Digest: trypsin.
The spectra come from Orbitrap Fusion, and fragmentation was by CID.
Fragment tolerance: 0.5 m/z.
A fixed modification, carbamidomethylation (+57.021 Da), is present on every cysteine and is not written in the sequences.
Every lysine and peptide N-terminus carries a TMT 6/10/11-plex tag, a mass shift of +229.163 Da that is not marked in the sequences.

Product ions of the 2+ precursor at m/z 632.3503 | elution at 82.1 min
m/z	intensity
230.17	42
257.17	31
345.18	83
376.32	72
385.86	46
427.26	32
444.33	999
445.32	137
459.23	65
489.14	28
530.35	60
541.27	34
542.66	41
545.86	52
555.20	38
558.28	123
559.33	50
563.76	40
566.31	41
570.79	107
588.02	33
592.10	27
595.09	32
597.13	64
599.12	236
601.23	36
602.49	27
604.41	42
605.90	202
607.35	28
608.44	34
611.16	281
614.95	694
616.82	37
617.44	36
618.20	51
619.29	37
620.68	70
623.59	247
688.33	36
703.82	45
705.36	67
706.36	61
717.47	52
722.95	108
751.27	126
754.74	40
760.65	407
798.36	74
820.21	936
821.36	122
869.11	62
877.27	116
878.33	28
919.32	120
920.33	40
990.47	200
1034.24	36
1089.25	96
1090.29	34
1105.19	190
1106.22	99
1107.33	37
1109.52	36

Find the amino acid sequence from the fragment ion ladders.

The precursor, m/z 632.3503 with charge state 2+, has neutral mass 1262.686 Da.

With a proton (1.007) as the starting point, the b ladder from the N-terminus reads:
b1 345.18: +344.17 = D with the terminal +229.16
b2 459.23: +114.05 = N
b3 558.28: +99.05 = V
b4 705.36: +147.08 = F
b5 820.21: +114.85 = D
b6 877.27: +57.06 = G
b7 990.47: +113.20 = L/I
The last b ion falls 255.21 short of MH+ minus water, which corresponds to possibly R + V

Partial sequence: DNVFDGL[255.21]. Each L may be isoleucine.

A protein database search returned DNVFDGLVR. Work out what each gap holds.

- VR: calculated 255.170, observed 255.21
Peptide mass: 1262.682 Da (calculated).

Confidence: confident, 99%
Annotation: 257.17 y2-NH3+, 345.18 b1+, 427.26 y4-NH3+, 444.33 y4+, 445.32 y4+ iso1, 459.23 b2+, 530.35 a3+, 558.28 b3+, 623.59 p-H2O++, 705.36 b4+, 820.21 b5+, 821.36 b5+ iso1, 877.27 b6+, 878.33 b6+ iso1, 919.32 y8+, 920.33 y8+ iso1, 990.47 b7+